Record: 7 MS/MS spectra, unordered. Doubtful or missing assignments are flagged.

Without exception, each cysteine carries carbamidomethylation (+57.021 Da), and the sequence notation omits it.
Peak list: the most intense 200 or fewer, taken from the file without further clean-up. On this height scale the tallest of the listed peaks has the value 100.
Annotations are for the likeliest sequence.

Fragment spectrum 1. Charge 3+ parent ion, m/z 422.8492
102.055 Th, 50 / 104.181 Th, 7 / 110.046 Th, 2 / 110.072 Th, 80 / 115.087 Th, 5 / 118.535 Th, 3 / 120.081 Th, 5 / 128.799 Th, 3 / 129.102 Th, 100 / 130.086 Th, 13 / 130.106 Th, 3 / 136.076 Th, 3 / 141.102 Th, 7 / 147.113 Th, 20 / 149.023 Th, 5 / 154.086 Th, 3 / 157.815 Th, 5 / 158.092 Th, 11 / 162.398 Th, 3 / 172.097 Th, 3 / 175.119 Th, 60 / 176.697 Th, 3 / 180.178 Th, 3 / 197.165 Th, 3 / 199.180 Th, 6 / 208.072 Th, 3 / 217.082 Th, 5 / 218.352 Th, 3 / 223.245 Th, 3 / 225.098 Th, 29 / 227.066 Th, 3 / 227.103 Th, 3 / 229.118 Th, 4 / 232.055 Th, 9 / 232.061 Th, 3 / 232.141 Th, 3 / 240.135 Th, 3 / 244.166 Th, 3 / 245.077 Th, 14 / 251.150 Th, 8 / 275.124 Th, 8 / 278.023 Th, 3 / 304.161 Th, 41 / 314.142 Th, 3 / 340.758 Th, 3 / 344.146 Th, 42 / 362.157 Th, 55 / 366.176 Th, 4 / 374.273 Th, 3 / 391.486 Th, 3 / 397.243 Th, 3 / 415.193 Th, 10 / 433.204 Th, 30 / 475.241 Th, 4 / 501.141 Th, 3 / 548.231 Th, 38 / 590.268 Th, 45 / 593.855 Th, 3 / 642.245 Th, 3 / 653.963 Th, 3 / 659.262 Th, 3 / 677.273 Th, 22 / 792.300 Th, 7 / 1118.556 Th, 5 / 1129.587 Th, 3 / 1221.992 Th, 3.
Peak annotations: Imm-H at 110.072; y1+ at 175.119; b3+ at 362.157; Imm-E at 102.055; b5+ at 590.268; b3-H2O+ at 344.146; y2+ at 304.161; y4+ at 548.231; y3+ at 433.204; b2+ at 225.098; y5+ at 677.273; int(DE) at 245.077; y1-NH3+ at 158.092; y3-H2O+ at 415.193; int(HL) at 251.150; int(HH) at 275.124; y6+ at 792.300; int(DE-CO) at 217.082; b4+ at 475.241; b4-H2O++ at 229.118; int(HLD) at 366.176; int(DE-H2O) at 227.066; y5-H2O+ at 659.262
Match: SHHLDEDEER
Confidence in the match: 0.99
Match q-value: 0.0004; From protein: BTB/POZ domain-containing adapter for CUL3-mediated RhoA degradation protein 3 (Kctd10, Q922M3); Measured neutral mass: 1265.526 Da

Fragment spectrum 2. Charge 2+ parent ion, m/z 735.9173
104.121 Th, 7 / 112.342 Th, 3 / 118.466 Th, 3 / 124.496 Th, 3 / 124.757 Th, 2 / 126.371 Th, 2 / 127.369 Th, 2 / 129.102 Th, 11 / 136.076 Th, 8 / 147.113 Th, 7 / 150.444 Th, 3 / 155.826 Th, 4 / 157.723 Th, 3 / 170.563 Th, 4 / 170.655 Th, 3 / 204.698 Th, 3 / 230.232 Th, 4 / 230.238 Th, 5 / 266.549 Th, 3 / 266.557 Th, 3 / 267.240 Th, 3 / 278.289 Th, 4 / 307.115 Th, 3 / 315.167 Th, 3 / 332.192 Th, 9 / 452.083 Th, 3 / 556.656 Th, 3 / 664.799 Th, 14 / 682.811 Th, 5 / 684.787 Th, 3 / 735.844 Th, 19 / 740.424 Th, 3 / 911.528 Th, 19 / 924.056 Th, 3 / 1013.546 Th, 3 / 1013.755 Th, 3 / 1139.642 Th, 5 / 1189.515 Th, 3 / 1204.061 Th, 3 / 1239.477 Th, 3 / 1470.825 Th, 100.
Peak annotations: precursor+ at 1470.825; b8+ at 911.528; y1-H2O+ at 129.102; y3+ at 332.192; y1+ at 147.113; b10+ at 1139.642; y3-NH3+ at 315.167
Match: VIQRLTAEVENAK
Confidence in the match: 0.90
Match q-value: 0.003; Measured neutral mass: 1469.820 Da

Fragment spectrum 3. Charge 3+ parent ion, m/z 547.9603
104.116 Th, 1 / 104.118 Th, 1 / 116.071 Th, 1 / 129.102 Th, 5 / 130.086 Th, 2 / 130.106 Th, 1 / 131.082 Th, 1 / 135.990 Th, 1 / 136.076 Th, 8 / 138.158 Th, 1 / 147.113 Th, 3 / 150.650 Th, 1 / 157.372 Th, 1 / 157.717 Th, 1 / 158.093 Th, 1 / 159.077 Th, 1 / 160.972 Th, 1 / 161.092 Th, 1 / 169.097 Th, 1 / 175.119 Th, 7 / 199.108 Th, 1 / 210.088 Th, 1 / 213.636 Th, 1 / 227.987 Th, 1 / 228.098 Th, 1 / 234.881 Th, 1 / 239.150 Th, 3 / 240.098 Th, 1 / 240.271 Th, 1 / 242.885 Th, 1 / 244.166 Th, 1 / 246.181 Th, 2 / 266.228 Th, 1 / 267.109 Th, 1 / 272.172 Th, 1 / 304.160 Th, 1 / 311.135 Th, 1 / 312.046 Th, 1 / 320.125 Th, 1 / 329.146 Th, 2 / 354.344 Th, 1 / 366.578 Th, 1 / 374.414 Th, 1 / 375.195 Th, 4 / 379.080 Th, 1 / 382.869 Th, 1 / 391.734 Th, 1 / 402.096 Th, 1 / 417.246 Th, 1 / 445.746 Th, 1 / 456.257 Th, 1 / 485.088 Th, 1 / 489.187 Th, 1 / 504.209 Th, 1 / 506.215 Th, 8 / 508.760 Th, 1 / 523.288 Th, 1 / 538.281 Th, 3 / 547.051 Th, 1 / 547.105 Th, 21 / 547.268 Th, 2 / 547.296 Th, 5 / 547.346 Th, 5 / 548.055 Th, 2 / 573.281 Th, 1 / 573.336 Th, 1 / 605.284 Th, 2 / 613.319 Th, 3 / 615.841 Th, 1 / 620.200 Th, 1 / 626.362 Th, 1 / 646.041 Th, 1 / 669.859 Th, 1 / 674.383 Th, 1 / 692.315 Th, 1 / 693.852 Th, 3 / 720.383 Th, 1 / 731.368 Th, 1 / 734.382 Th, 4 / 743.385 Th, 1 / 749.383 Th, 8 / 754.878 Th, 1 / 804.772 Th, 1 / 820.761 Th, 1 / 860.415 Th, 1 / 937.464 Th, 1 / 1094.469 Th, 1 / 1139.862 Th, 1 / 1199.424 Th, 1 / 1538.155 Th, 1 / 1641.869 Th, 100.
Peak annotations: precursor+ at 1641.869; y1+ at 175.119; b12++ at 734.382; b2-NH3+ at 239.150; b10++ at 613.319; y11++ at 693.852; y3+ at 417.246; y6+ at 731.368; y1-NH3+ at 158.093; b11++ at 669.859; y9++ at 573.281; y7+ at 860.415; y8++ at 508.760; b5+ at 626.362; b6++ at 391.734; y2+ at 304.160; b7++ at 456.257
Match: VRQLERENAELER
Confidence in the match: 0.90
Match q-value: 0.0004; Measured neutral mass: 1640.859 Da

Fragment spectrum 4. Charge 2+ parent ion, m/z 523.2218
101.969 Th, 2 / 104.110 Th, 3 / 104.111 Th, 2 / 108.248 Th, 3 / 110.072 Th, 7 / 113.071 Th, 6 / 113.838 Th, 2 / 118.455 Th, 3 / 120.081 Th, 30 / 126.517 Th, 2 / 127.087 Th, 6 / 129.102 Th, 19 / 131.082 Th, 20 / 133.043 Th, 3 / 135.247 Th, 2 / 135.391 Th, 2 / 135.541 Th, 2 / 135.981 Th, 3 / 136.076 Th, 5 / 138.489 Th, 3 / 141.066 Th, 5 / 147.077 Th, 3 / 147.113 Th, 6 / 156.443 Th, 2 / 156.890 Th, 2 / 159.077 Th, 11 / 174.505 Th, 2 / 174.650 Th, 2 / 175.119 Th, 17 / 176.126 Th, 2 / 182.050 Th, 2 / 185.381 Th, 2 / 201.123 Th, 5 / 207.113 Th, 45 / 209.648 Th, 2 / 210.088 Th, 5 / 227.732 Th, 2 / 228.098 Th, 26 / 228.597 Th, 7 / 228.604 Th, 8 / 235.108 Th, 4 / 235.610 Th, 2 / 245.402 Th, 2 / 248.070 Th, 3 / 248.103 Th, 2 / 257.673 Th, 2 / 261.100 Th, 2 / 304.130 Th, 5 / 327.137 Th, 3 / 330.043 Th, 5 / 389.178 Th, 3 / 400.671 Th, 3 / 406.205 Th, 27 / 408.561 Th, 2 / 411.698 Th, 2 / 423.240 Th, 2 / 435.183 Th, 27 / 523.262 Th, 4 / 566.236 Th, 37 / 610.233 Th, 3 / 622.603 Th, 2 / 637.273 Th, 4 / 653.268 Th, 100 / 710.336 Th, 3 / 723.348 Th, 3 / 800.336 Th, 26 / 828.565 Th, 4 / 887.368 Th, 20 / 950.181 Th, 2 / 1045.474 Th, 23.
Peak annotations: y6+ at 653.268; int(SF-CO) at 207.113; y5+ at 566.236; Imm-F at 120.081; y4+ at 406.205; y8-H2O++ at 435.183; y7+ at 800.336; b3-H2O+ at 228.098; y8+ at 887.368; a2+ at 131.082; y1+ at 175.119; b2+ at 159.077; b2-H2O+ at 141.066; int(SF) at 235.108; int(SC) at 248.070; y6++ at 327.137; Imm-C(cam) at 133.043; y4-NH3+ at 389.178; y7++ at 400.671
Match: ASSFSCGSSR
Confidence in the match: 0.99
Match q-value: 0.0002; Measured neutral mass: 1044.429 Da

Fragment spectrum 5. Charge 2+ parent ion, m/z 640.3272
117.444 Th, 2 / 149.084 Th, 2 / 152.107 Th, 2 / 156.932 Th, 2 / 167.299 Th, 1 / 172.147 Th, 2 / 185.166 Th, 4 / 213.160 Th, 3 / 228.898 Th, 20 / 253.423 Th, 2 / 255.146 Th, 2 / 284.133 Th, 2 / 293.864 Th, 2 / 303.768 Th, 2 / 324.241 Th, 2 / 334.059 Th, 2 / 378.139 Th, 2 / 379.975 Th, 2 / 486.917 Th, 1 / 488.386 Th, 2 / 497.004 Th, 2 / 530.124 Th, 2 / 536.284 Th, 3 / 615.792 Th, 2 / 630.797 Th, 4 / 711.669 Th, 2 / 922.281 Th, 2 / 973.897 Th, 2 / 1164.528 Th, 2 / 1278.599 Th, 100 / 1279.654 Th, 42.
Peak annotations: precursor+ at 1279.654; a2+ at 185.166; y4+ at 536.284; b2+ at 213.160; y2-NH3+ at 255.146
Match: VIMERDTYPR
Confidence in the match: 0.60
Measured neutral mass: 1278.640 Da

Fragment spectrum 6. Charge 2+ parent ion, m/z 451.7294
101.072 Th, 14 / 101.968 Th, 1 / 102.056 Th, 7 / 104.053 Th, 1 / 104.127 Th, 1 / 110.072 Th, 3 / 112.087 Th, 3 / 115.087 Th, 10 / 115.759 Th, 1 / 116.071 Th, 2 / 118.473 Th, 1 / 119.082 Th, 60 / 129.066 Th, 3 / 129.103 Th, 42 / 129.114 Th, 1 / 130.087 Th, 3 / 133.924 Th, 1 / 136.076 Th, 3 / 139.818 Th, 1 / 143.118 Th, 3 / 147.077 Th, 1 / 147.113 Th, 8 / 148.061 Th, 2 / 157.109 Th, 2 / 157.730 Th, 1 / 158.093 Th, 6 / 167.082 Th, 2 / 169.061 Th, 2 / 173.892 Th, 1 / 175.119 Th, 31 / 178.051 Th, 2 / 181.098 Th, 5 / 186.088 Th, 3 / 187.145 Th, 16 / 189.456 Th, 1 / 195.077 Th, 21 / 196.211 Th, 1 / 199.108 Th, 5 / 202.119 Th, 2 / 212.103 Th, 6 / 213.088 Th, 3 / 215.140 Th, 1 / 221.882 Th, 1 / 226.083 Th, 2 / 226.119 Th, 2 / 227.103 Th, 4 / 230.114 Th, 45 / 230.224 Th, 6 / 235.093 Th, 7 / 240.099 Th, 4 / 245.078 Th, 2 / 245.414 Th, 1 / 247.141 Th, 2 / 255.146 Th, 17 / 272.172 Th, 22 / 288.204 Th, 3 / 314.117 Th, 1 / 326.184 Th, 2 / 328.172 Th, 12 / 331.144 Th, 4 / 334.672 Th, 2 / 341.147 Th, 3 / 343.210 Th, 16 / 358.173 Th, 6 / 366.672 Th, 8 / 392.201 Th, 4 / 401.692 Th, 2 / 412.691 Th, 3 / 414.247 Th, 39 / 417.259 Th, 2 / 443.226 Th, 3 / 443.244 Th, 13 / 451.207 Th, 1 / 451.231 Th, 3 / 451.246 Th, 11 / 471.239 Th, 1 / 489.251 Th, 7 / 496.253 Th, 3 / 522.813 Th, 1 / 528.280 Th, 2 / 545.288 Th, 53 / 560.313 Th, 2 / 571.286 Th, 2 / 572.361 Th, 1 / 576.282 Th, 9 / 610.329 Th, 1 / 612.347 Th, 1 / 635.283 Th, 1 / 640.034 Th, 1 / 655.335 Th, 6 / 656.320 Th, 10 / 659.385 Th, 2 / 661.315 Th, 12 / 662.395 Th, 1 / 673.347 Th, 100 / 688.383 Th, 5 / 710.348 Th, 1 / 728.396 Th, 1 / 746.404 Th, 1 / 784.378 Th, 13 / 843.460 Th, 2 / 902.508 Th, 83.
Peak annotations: y6+ at 673.347; y5+ at 545.288; b2+ at 230.114; y4+ at 414.247; y1+ at 175.119; y2+ at 272.172; y2-NH3+ at 255.146; y3+ at 343.210; Imm-Q at 101.072; y7-NH3+ at 784.378; y6-NH3+ at 656.320; b2-H2O+ at 212.103; b3+ at 358.173; y1-NH3+ at 158.093; int(QMA) at 331.144; b2-NH3+ at 213.088; b3-NH3+ at 341.147; Imm-R-NH3 at 112.087; y1-H2O+ at 157.109; y3-NH3+ at 326.184; a2+ at 202.119; Imm-M at 104.053; Imm-R at 129.114
Match: TQQMAAPR
Confidence in the match: 0.99
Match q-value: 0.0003; From protein: Pre-mRNA-processing factor 17 (Cdc40, Q9DC48); Measured neutral mass: 901.444 Da

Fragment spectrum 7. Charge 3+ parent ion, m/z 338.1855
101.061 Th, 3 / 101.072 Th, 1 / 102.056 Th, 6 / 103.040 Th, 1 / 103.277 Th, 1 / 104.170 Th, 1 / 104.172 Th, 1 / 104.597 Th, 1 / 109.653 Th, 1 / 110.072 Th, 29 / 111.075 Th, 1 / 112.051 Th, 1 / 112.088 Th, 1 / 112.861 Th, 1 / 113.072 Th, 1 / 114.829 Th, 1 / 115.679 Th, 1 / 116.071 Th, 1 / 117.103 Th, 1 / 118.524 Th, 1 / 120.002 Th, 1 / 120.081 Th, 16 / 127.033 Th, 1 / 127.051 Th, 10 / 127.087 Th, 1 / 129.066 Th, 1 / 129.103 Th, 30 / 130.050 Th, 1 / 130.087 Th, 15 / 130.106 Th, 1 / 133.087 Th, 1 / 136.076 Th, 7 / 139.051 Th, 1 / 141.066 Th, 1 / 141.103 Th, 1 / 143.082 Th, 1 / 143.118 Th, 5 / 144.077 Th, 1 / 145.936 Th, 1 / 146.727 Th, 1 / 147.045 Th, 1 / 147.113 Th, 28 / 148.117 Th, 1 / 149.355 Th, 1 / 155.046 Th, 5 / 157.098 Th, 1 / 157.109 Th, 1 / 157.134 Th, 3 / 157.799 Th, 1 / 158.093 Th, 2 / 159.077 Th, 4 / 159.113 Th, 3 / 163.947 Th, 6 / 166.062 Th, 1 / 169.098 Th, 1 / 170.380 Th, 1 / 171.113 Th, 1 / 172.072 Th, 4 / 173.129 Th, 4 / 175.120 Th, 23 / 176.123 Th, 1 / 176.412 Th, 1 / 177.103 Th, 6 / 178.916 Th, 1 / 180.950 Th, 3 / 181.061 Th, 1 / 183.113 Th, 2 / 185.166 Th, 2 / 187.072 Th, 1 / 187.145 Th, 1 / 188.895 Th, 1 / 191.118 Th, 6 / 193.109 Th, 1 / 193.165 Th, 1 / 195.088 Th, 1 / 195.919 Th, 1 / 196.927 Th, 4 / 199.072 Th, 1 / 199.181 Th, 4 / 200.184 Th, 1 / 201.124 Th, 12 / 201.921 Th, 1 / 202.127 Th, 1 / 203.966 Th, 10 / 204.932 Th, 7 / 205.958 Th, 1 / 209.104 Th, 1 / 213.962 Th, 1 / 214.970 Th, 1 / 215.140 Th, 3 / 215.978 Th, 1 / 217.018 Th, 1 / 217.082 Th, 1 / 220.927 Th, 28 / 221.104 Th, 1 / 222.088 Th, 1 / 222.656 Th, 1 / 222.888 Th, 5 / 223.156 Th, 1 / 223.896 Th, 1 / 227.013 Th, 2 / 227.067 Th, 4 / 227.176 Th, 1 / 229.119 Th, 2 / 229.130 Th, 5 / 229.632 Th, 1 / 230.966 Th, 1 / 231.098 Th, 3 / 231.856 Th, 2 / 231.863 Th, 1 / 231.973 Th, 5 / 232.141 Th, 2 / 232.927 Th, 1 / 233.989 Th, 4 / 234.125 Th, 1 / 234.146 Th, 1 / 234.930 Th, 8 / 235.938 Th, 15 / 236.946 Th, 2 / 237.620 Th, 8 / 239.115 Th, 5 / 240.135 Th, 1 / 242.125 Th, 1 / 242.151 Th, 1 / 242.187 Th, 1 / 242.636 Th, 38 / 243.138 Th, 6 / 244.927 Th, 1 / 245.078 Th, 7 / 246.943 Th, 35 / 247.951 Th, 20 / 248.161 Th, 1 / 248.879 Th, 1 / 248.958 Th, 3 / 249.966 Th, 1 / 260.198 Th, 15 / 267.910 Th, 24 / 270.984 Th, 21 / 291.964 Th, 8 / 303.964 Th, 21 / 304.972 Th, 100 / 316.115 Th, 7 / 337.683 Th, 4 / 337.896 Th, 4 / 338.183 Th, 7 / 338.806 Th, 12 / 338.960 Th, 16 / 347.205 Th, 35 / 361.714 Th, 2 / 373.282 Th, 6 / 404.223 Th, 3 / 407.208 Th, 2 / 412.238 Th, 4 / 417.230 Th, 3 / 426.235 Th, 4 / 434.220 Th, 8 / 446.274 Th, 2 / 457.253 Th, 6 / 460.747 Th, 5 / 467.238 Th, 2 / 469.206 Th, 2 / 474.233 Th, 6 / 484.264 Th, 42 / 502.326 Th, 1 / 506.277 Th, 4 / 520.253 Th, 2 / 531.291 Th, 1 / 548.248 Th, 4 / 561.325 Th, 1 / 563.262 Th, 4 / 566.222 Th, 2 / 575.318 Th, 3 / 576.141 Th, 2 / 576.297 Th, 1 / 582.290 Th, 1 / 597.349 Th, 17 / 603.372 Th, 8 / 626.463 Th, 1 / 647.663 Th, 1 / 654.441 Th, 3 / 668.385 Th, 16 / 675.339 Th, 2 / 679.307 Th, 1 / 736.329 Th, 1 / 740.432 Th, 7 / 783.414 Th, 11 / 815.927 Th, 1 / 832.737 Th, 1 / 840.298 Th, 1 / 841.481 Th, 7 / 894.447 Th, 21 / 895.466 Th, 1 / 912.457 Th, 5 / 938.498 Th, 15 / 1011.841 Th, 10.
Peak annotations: y1-H2O+ at 129.103; Imm-H at 110.072; y1+ at 147.113; y1-NH3+ at 130.087; y2+ at 260.198; y8-NH3+ at 938.498; y5+ at 603.372; y6+ at 740.432; y7+ at 841.481; Imm-E at 102.056; y3+ at 373.282; b2-NH3+ at 155.046; b2+ at 172.072; y7-H2O++ at 412.238; y6-H2O++ at 361.714; y2-H2O+ at 242.187; y3++ at 187.145; y4+ at 502.326; y1-H2O+ 13C at 130.106; Imm-H 13C at 111.075; a2+ at 144.077; b7-NH3+ at 736.329; y1+ 13C at 148.117
Match: GNTHTEILK
Confidence in the match: 0.99
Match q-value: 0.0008; From protein: Alpha-1-antiproteinase (SERPINA1, P34955); Measured neutral mass: 1011.535 Da

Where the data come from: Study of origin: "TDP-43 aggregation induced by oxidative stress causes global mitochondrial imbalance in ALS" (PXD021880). Sample origin: Mus musculus. Proteolytic enzyme: trypsin. The instrument was Q Exactive HF. The peak lists were processed by MaxQuant, which moves fragments of known charge to their 1+ m/z.